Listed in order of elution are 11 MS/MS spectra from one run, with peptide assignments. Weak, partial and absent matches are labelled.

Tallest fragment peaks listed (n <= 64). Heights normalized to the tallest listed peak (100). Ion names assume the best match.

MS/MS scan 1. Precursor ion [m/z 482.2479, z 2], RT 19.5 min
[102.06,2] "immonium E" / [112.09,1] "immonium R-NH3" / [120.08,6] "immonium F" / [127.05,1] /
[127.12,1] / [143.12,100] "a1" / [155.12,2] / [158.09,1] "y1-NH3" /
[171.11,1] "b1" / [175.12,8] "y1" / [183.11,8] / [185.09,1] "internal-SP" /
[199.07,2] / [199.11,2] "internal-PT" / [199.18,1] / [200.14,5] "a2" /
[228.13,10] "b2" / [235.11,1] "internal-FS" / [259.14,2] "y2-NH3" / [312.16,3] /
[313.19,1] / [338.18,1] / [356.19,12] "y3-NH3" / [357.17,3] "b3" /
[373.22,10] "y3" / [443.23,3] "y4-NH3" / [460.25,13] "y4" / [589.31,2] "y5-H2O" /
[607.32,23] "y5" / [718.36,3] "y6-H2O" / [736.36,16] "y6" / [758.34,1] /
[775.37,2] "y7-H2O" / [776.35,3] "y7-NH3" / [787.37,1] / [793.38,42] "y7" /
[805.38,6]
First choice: [Carbamidomethyl]-LGEFSPTR (85%)
Monoisotopic mass: 962.4821 Da
Cleavages seen: 6 of 7

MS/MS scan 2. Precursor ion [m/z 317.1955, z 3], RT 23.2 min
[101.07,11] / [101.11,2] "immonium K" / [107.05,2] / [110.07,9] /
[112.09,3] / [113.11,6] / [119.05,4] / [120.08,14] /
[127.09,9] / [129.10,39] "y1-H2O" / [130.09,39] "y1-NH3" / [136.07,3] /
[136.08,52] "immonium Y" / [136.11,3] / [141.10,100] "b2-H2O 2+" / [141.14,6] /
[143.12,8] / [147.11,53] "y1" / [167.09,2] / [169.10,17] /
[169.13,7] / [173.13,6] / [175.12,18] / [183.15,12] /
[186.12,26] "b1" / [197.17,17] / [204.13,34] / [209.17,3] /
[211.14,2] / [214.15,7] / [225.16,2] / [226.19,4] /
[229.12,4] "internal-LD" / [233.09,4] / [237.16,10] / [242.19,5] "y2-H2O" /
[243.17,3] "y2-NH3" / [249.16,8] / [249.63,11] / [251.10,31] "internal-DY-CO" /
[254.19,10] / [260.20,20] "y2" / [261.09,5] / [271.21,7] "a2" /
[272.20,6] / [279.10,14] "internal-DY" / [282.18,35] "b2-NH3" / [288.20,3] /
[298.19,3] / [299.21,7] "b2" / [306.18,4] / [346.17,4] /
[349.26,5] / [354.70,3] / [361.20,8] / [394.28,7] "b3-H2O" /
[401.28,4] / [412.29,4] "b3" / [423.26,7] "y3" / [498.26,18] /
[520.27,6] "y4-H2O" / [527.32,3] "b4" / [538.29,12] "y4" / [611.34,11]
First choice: [Carbamidomethyl]-KLLDYLK (65%) / K[Carbamidomethyl]LLDYLK (10%)

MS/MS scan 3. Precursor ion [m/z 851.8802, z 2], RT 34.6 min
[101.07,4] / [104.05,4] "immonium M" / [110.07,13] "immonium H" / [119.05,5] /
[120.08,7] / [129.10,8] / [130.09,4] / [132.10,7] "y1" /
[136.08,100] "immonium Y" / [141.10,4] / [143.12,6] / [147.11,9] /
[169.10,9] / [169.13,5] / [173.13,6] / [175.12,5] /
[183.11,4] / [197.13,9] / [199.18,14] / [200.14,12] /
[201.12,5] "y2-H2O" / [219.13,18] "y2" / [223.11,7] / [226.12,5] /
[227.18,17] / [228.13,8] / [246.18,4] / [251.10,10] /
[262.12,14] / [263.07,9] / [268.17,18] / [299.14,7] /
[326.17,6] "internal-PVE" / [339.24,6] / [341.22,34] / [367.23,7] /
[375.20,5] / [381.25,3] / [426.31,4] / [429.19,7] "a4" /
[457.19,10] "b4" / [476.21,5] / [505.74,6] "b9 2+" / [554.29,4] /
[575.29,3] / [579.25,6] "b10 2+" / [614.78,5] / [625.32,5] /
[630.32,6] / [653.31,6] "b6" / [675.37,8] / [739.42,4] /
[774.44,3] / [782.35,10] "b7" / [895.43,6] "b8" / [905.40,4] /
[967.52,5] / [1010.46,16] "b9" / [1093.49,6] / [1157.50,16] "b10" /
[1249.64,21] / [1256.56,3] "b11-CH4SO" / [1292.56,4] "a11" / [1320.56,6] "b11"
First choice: MSTHPVELDM[Oxidation]YYSL with an M+1 precursor (99%)
Monoisotopic mass: 1700.7426 Da
Cleavages seen: 9 of 13

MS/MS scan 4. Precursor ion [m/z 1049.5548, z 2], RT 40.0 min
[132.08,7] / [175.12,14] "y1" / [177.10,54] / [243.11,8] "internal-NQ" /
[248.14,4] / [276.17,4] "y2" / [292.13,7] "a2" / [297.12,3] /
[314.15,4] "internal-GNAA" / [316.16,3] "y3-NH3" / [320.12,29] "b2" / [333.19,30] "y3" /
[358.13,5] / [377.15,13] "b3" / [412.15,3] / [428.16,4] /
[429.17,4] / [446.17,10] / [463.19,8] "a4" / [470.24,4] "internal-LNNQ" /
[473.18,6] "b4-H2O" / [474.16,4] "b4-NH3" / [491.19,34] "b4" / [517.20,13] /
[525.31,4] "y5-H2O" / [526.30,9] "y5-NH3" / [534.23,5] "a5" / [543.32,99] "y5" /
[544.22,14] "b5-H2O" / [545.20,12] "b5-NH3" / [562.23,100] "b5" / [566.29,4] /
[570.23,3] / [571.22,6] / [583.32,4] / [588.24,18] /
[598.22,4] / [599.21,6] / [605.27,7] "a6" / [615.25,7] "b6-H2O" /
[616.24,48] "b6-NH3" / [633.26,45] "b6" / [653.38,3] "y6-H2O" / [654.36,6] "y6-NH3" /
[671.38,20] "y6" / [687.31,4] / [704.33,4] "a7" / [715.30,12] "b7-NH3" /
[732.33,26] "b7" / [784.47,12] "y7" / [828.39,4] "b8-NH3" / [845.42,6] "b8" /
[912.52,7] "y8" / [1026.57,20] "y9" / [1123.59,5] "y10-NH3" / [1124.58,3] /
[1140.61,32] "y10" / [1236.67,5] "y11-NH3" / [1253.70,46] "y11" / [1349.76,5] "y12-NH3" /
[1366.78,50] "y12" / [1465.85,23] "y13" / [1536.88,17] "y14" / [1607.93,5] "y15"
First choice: FD[Carbamidomethyl]GNAAVILNNQLQPIGTR (45%) / [Carbamidomethyl]-FDGNAAVILNNQLQPIGTR (15%)

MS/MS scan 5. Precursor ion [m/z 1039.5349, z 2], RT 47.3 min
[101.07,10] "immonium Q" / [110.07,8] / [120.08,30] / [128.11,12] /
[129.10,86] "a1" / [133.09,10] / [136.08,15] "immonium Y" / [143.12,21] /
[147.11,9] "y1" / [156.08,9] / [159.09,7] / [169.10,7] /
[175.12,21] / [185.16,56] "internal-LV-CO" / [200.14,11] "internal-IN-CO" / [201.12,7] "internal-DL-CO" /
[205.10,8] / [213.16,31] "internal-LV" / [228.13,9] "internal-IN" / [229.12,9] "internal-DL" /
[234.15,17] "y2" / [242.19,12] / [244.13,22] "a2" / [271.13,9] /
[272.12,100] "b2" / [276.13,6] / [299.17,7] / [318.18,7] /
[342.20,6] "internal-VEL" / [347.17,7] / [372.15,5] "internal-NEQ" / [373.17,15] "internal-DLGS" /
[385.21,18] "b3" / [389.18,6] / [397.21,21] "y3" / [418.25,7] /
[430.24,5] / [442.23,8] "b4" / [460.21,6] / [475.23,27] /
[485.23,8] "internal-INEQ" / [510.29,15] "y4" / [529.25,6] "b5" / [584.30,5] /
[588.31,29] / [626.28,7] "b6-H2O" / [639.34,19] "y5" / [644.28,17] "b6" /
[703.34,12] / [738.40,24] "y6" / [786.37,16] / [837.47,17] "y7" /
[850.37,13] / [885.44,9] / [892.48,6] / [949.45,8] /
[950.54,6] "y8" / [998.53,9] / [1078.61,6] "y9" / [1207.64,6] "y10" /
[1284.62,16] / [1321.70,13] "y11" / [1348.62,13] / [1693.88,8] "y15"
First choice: [Carbamidomethyl]-VDLGSDINEQLVVELYSK (70%)

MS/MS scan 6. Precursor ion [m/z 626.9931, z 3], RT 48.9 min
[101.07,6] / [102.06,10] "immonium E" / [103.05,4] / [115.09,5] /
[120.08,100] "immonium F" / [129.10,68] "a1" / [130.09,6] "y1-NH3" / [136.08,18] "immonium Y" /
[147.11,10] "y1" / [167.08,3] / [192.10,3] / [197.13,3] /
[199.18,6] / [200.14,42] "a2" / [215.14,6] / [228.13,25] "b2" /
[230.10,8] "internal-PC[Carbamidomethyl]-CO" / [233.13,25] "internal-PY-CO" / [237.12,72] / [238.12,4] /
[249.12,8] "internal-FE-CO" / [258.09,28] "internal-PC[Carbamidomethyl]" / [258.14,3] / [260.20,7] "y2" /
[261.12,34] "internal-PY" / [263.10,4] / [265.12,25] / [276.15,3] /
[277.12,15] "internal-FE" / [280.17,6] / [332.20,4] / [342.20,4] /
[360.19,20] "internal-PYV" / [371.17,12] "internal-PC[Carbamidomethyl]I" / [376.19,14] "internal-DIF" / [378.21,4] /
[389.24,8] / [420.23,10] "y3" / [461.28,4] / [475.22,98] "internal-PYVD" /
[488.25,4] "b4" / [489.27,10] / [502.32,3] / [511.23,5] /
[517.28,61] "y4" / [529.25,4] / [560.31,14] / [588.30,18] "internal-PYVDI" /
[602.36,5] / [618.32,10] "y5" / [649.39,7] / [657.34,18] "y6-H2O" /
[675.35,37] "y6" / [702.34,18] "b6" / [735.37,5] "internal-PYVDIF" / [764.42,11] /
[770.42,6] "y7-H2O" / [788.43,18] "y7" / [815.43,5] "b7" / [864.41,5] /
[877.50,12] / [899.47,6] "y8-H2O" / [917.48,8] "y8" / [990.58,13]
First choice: [Carbamidomethyl]-VAPYVDIFEIGTPC[Carbamidomethyl]IK (70%)

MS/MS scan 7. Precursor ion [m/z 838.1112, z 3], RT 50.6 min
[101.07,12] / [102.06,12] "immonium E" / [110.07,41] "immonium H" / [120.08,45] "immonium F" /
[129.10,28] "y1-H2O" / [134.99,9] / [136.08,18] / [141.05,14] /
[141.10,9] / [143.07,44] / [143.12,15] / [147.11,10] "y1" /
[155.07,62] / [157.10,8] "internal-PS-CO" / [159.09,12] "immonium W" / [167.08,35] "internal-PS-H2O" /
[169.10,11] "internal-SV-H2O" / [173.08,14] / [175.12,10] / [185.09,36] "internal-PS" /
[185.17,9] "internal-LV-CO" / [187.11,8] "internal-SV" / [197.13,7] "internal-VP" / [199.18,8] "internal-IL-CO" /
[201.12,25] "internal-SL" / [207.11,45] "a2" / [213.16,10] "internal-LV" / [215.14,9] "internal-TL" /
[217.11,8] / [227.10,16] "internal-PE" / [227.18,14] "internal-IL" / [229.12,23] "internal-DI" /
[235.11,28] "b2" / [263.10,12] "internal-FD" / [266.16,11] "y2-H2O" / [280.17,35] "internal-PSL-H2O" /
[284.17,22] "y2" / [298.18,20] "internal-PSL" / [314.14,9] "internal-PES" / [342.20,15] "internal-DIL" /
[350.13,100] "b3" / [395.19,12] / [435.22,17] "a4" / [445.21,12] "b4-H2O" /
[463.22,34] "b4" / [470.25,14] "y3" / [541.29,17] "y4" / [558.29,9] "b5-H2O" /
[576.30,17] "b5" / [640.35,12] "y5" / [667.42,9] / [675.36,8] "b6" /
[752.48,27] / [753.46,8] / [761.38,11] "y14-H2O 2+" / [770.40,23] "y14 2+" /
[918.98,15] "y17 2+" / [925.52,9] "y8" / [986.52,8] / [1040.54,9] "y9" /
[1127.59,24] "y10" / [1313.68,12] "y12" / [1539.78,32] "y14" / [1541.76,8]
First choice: SFDILVPSLPESVSDATLVAWHK with an M+1 precursor (99%)
Monoisotopic mass: 2510.3057 Da
Cleavages seen: 15 of 22

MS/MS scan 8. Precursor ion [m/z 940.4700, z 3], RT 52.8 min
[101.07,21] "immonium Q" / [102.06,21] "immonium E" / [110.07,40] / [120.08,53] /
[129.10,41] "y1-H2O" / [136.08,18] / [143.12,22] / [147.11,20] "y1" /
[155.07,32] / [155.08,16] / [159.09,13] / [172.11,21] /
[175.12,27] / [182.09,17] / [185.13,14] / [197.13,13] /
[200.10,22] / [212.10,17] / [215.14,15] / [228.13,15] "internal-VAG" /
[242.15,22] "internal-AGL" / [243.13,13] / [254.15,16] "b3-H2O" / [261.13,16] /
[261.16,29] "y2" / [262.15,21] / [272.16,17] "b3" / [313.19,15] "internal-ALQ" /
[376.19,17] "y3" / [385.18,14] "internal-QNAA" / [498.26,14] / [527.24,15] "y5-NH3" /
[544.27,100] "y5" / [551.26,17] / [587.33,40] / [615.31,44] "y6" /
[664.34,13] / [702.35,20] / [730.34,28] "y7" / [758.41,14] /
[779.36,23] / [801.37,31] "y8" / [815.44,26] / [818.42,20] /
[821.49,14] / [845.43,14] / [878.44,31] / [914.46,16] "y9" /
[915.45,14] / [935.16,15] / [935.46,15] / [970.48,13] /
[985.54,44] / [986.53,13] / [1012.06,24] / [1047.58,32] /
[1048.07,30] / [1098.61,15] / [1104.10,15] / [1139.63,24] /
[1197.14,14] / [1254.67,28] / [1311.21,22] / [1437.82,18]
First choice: SALQNAASVAGLMITTEVM[Oxidation]IADAPADNK with an M+1 precursor (50%) / SALQNAASVAGLM[Oxidation]ITTEVMIADAPADNK with an M+1 precursor (40%)
From protein: Chaperonin GroEL (groEL, A0A177PH18)

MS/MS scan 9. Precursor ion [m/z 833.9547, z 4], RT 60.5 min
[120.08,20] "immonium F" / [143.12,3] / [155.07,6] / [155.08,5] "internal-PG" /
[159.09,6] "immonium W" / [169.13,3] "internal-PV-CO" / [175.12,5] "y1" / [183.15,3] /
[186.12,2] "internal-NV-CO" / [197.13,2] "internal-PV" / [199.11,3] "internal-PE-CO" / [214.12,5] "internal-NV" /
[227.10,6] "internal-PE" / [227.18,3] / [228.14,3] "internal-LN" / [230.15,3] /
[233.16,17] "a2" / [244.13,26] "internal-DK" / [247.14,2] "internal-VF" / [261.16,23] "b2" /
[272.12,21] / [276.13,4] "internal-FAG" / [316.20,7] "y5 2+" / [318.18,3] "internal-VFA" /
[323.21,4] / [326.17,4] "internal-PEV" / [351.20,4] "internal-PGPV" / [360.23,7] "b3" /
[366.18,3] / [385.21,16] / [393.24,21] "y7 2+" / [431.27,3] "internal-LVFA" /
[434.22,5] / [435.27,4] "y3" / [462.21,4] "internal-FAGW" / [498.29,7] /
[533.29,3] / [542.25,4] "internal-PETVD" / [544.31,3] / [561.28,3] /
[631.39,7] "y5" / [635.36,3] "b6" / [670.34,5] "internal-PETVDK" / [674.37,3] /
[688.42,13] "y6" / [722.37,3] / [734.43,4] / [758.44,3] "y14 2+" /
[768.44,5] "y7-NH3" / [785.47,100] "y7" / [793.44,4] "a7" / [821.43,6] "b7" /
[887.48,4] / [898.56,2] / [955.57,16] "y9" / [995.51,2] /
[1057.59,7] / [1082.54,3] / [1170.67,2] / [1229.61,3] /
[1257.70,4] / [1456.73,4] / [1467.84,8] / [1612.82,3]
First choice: FLVFAGWPETVDKPEVSFLNVGIPGPVFIR with an M+2 precursor (90%)
Monoisotopic mass: 3329.7853 Da
Cleavages seen: 11 of 29

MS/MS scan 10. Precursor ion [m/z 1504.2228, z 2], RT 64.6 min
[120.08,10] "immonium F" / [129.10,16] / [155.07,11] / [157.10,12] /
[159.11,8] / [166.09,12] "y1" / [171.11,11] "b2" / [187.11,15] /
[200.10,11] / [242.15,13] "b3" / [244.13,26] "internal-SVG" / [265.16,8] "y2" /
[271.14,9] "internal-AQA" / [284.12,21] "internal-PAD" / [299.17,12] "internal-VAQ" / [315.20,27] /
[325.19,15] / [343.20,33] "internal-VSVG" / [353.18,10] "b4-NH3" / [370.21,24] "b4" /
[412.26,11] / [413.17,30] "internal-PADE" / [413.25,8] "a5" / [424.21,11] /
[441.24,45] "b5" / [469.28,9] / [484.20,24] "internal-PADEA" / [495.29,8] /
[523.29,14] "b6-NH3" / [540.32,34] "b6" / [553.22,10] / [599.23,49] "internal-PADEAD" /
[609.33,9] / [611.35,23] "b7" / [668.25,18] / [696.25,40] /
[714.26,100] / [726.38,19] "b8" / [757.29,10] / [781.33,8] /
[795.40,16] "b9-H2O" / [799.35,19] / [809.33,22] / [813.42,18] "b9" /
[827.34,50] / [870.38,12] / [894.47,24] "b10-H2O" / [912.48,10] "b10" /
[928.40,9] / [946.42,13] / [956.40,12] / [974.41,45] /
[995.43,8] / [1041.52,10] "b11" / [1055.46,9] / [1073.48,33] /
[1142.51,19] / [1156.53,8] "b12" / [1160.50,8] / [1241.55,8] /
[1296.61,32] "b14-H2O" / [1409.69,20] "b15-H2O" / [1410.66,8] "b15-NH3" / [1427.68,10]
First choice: AVAQAVADSVEDGTIPADEADDLFVSVGVF (90%)
Monoisotopic mass: 3006.4346 Da
Cleavages seen: 13 of 29
From protein: 5,6,7,8-tetrahydromethanopterin hydro-lyase (A1356_15645, A0A177N516)

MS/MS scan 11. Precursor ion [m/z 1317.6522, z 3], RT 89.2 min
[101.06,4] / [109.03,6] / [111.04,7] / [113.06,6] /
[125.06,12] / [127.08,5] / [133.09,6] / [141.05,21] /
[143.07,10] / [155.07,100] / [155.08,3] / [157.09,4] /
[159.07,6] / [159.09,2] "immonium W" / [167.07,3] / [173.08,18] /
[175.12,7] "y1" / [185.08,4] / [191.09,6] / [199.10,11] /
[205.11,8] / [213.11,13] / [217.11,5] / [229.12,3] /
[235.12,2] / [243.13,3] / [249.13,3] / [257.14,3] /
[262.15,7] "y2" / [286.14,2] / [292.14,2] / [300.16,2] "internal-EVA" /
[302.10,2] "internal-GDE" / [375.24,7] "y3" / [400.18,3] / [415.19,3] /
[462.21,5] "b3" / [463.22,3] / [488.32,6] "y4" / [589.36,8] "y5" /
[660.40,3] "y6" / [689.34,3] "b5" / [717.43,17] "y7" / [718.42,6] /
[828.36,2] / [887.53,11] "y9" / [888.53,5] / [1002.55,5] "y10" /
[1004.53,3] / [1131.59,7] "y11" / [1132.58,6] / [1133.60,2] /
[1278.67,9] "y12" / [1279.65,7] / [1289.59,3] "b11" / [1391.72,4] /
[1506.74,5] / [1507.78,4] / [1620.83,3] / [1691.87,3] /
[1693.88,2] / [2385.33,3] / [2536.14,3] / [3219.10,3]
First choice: WQFLNADGDLEVN[Deamidated]IGDEIEVALDLFEDGLGATLLSR with an M+2 precursor (85%)
Monoisotopic mass: 3947.9317 Da
Cleavages seen: 14 of 35
From protein: 30S ribosomal protein S1 (rpsA, A0A177NPM5)

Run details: Source species: Methylomonas sp. Conditions of this sample: strain: DH-1; material: cells; medium: nitrate mineral salts medium with 20% methane. The digestion used trypsin. Instrument: Q Exactive Plus, HCD.